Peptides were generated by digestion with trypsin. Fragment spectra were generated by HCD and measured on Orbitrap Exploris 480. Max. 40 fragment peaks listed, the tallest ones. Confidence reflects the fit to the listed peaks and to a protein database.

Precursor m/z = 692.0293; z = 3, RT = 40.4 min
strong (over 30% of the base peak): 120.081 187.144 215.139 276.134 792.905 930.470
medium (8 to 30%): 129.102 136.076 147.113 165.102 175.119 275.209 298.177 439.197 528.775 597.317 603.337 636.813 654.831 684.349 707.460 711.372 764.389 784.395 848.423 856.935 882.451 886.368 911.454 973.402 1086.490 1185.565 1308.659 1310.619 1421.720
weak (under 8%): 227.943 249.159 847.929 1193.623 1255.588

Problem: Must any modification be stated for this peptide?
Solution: No modification to report.

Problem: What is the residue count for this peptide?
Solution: It has 16 residues.

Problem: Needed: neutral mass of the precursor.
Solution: It is 2073.066 Da, since (m/z − 1.00728) × 3 gives that value.

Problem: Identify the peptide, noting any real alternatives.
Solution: TLFQYIDENQDRYIKK (confidence 99%)

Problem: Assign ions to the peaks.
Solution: y1 (147.11), y2 (275.21), y5 (707.46), y9 (1193.62), y9²⁺ (597.32), y10 (1308.66), y10²⁺ (654.83), y11²⁺ (711.37), y12²⁺ (792.91), y13²⁺ (856.94), y14²⁺ (930.47), b2 (215.14), y1-H2O (129.10), y12-NH3²⁺ (784.40), y13-H2O²⁺ (847.93), y13-NH3²⁺ (848.42), a2 (187.14), FQ internal (276.13), FQY internal (439.20), imm. F (120.08), imm. Y (136.08)